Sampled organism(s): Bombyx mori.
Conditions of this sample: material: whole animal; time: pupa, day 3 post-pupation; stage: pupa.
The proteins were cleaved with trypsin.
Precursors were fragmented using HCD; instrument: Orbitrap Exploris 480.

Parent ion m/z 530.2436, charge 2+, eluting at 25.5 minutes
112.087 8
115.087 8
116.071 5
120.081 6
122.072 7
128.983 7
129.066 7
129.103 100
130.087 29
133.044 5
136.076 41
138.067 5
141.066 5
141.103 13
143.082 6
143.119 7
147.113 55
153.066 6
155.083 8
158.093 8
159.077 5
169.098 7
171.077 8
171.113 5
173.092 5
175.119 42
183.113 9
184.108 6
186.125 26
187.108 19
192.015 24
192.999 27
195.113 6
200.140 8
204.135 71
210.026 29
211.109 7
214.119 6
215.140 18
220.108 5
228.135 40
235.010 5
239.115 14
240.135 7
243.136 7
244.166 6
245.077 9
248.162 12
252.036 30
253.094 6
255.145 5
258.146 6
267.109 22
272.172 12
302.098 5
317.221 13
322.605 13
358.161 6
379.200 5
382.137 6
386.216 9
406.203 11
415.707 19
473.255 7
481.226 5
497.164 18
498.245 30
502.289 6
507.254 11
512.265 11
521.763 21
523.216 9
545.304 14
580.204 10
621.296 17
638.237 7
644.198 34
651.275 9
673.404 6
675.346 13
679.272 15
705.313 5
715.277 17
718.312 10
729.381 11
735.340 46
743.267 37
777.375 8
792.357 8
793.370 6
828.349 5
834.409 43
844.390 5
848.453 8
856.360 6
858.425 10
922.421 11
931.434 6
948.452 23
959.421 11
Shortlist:
1) HEDDM(+15.99)VIGK (0.99)
Mods: oxidation on M5; Precursor error: +2.3 ppm; Explained intensity: 40%; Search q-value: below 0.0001; Protein's organism: Bombyx mori; Precursor neutral mass: 1058.473 Da
Ions assigned: 147.113 y1 | 204.135 y2 | 317.221 y3 | 793.370 y7 | 922.421 y8 | 267.109 b2 | 382.137 b3 | 497.164 b4 | 644.198 b5 | 322.605 b5 2+ | 743.267 b6 | 856.360 b7 | 129.103 y1-H2O | 130.087 y1-NH3 | 186.125 y2-H2O | 187.108 y2-NH3 | 729.381 y7-CH4SO | 858.425 y8-CH4SO | 580.204 b5-CH4SO | 679.272 b6-CH4SO | 792.357 b7-CH4SO | 239.115 a2 | 715.277 a6 | 498.245 p-CH4SO 2+